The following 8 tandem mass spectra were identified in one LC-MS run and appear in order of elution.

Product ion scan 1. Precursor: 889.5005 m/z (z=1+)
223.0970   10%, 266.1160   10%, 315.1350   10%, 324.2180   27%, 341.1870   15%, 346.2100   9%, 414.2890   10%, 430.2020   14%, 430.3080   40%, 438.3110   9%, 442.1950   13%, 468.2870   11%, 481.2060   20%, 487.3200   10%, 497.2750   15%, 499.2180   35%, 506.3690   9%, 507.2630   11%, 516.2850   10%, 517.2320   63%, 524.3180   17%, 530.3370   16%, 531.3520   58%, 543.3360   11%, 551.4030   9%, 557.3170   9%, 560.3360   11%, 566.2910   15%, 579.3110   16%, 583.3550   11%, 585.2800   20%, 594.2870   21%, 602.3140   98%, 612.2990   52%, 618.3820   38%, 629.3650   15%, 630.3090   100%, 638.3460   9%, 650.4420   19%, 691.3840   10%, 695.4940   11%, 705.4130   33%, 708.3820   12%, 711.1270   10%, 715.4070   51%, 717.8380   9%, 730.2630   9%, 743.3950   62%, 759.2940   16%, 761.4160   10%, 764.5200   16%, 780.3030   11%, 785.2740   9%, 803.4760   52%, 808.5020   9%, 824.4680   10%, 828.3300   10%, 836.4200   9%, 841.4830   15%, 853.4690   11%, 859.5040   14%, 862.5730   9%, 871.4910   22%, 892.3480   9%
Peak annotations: 430.31 (y4); 531.35 (y5); 618.38 (y6); 705.41 (y7); 517.23 (b6); 630.31 (b7); 743.40 (b8); 442.20 (b5-18); 499.22 (b6-18); 612.30 (b7-18); 602.31 (a7); 715.41 (a8); 871.49 (p-18)
Rank 1: SPSSTGLLK
Assignment confidence: almost certain
Precursor error: +1.8 ppm
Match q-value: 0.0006

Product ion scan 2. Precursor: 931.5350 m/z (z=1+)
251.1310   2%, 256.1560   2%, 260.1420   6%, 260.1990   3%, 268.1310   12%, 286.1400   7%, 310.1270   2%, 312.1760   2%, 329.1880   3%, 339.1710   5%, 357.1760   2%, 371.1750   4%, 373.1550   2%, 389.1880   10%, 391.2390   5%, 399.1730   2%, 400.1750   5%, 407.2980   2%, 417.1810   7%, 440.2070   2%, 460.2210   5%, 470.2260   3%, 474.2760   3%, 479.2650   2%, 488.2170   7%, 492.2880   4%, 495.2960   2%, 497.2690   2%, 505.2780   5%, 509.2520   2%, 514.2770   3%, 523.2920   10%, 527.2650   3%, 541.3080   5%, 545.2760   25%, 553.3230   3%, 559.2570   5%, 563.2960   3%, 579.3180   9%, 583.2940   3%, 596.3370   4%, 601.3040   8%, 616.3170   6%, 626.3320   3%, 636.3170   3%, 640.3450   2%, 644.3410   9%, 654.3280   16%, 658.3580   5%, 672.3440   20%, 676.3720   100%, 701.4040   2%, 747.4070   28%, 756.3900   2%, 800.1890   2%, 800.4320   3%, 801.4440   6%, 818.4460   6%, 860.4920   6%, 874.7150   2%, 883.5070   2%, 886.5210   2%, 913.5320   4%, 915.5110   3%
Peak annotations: 260.20 (y2); 391.24 (y3); 492.29 (y4); 579.32 (y5); 676.37 (y6); 747.41 (y7); 860.49 (y8); 541.31 (b6); 672.34 (b7); 800.43 (b8); 474.28 (y4-18); 658.36 (y6-18); 523.29 (b6-18); 654.33 (b7-18); 644.34 (a7); 913.53 (p-18); 260.14 (int(MK)); 268.13 (int(PST-18)); 286.14 (int(PST)); 357.18 (int(APST)); 417.18 (int(PSTM)); 545.28 (int(PSTMK))
Rank 1: ALAPSTMKI
Assignment confidence: almost certain
Precursor error: +7.4 ppm
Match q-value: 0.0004

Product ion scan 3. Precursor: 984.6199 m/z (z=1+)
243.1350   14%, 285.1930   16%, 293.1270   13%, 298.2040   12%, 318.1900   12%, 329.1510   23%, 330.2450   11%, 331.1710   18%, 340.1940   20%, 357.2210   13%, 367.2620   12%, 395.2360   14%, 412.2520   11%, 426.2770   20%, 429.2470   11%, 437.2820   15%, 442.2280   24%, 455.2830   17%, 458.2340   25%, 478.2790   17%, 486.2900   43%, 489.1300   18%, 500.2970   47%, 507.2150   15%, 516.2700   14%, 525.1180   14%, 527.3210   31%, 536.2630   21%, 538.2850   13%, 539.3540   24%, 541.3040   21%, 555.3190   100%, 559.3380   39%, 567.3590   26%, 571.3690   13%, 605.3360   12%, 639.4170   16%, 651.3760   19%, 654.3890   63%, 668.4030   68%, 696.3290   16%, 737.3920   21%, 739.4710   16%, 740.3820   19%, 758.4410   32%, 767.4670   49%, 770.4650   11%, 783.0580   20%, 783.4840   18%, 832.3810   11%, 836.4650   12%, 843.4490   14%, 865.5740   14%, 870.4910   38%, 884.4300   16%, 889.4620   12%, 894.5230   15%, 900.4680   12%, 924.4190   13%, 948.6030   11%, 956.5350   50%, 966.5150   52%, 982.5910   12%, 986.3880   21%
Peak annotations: 559.34 (y5); 758.44 (y7); 298.20 (b3); 426.28 (b4); 555.32 (b5); 668.40 (b6); 767.47 (b7); 538.29 (b5-17); 651.38 (b6-17); 527.32 (a5); 739.47 (a7); 329.15 (int(AQE)); 442.23 (int(LAQE))
Rank 1: ILAQEIVKA
Assignment confidence: highly likely
Precursor error: +11.3 ppm
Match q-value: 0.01

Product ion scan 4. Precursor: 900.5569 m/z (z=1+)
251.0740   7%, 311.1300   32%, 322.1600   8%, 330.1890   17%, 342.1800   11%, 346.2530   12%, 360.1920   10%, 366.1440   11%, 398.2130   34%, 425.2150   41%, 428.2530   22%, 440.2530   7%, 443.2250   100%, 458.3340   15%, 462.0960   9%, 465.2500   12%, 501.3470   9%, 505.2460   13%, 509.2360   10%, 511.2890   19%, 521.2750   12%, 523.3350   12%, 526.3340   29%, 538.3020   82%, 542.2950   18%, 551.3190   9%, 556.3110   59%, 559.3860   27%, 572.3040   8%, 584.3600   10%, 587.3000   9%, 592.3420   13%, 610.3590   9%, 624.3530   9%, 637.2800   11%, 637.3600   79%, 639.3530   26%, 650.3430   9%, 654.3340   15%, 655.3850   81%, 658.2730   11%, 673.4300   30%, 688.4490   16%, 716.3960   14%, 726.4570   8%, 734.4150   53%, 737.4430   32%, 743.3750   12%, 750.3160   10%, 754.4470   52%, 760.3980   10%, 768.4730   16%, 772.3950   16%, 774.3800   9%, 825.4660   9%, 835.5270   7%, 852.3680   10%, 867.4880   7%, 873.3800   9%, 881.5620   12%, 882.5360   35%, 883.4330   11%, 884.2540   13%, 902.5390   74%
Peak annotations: 458.33 (y4); 559.39 (y5); 673.43 (y6); 342.18 (b3); 443.23 (b4); 556.31 (b5); 655.39 (b6); 754.45 (b7); 425.22 (b4-18); 538.30 (b5-18); 637.36 (b6-18); 726.46 (a7); 882.54 (p-18); 428.25 (int(NTLV))
Rank 1: NLNTLVVK
Assignment confidence: almost certain
Precursor error: +6.2 ppm
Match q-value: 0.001

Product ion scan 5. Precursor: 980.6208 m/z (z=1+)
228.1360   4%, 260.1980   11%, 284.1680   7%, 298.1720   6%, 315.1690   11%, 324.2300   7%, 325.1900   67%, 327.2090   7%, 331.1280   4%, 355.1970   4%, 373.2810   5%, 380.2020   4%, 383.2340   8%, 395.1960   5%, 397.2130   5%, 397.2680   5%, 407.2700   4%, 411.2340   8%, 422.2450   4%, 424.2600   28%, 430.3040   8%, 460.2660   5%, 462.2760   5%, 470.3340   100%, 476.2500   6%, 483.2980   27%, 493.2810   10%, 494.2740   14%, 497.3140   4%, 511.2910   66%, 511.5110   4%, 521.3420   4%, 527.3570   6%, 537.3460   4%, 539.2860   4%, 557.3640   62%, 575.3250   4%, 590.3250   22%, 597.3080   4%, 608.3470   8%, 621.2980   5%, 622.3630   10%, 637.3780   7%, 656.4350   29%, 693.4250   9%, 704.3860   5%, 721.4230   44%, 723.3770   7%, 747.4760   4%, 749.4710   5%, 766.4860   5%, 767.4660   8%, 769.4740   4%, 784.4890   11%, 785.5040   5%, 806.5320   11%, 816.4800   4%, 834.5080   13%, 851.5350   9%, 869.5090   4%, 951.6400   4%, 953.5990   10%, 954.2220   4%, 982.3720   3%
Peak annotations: 260.20 (y2); 373.28 (y3); 470.33 (y4); 557.36 (y5); 656.44 (y6); 784.49 (y7); 325.19 (b3); 424.26 (b4); 511.29 (b5); 608.35 (b6); 721.42 (b7); 834.51 (b8); 766.49 (y7-18); 767.47 (y7-17); 493.28 (b5-18); 590.33 (b6-18); 704.39 (b7-17); 816.48 (b8-18); 483.30 (a5); 693.43 (a7); 228.14 (int(VQ)); 298.17 (int(SPL)); 315.17 (int(QVS)); 324.23 (int(PLI)); 785.50 (y7 isotope)
Rank 1: PVQVSPLIK
Assignment confidence: almost certain
Precursor error: +7.0 ppm
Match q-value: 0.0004

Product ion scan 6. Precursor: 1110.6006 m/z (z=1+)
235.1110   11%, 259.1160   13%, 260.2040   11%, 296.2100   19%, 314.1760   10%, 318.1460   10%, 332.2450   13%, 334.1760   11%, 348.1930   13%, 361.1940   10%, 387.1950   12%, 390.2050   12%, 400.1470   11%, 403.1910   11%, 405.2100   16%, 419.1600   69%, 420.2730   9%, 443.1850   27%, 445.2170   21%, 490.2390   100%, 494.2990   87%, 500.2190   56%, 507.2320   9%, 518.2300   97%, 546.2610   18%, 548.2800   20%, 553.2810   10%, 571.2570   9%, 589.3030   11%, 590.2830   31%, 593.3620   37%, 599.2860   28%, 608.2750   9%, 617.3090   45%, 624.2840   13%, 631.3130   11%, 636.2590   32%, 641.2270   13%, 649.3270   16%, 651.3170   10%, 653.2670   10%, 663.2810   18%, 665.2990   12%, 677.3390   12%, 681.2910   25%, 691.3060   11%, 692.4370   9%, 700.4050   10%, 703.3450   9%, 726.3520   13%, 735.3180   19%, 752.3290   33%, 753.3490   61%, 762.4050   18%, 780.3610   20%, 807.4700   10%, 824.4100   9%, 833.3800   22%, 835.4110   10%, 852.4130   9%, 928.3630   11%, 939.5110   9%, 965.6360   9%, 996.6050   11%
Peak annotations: 494.30 (y4); 593.36 (y5); 692.44 (y6); 807.47 (y7); 419.16 (b4); 518.23 (b5); 617.31 (b6); 780.36 (b7); 500.22 (b5-18); 599.29 (b6-18); 833.38 (b8-18); 490.24 (a5); 589.30 (a6); 314.18 (int(DVV)); 334.18 (int(VYA)); 348.19 (int(YAL)); 445.22 (int(MDVV))
Rank 1: TAMDVVYALK
Assignment confidence: almost certain
Precursor error: +12.8 ppm
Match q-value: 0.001

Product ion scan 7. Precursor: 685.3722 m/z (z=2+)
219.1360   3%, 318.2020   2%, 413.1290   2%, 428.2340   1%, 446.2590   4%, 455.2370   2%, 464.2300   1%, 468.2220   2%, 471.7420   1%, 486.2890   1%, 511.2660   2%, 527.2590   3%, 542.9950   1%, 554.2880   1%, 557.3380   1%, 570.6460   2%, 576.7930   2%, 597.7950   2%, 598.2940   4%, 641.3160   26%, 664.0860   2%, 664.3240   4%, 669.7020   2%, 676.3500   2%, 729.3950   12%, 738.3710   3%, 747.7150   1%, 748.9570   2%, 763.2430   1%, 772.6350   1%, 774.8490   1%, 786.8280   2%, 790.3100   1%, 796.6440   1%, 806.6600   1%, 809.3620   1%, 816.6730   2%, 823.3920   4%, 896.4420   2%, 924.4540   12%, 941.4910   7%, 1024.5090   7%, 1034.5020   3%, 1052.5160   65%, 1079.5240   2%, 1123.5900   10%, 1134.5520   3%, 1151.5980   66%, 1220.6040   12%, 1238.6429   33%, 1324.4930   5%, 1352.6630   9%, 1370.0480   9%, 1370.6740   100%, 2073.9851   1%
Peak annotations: 219.14 (y2); 318.20 (y3); 446.26 (y4); 729.40 (y6); 455.24 (b4); 641.32 (b5); 738.37 (b6); 924.45 (b7); 1052.52 (b8); 1151.60 (b9); 1238.64 (b10); 1034.50 (b8-18); 1134.55 (b9-17); 1220.60 (b10-18); 1024.51 (a8); 1123.59 (a9); 676.35 (p-18^2); 511.27 (int(PWQV)); 598.29 (int(PWQVS))
Rank 1: RPNSWPWQVSL
Assignment confidence: highly likely
Precursor error: +26.2 ppm
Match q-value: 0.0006

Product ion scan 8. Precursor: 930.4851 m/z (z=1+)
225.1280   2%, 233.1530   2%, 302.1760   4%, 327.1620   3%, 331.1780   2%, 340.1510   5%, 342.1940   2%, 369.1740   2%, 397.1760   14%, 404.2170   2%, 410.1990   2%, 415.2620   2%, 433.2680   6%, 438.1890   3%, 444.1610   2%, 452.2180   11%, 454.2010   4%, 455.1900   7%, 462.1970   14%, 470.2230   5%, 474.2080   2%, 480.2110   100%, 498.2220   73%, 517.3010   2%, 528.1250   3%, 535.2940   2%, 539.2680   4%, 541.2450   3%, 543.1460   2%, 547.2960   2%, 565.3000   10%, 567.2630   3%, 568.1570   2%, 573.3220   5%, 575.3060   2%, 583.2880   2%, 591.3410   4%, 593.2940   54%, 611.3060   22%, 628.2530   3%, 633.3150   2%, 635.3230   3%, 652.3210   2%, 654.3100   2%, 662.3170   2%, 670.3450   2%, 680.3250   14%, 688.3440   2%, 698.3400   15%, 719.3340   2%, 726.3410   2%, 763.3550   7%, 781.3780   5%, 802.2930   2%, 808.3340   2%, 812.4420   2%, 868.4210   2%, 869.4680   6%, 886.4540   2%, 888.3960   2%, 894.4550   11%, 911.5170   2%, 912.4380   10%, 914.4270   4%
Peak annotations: 233.15 (y2); 433.27 (y4); 591.34 (y6); 225.13 (b2); 340.15 (b3); 397.18 (b4); 498.22 (b5); 611.31 (b6); 698.34 (b7); 302.18 (y3-18); 415.26 (y4-18); 573.32 (y6-18); 688.34 (y7-18); 480.21 (b5-18); 593.29 (b6-18); 680.33 (b7-18); 781.38 (b8-18); 369.17 (a4); 470.22 (a5); 670.35 (a7)
Rank 1: (pyro)-QIDGTLSTI
Assignment confidence: almost certain
Precursor error: +7.8 ppm
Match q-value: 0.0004

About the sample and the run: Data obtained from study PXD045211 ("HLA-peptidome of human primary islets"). The specimen is from Homo sapiens. Experimental condition: material: pancreatic islets; clinical group: non-diabetic donor; treatment: none (untreated); extract: HLA class I-bound peptides (W6/32 immunoprecipitation). Data were acquired on peptides that had not been treated with a protease. Measured on timsTOF SCP.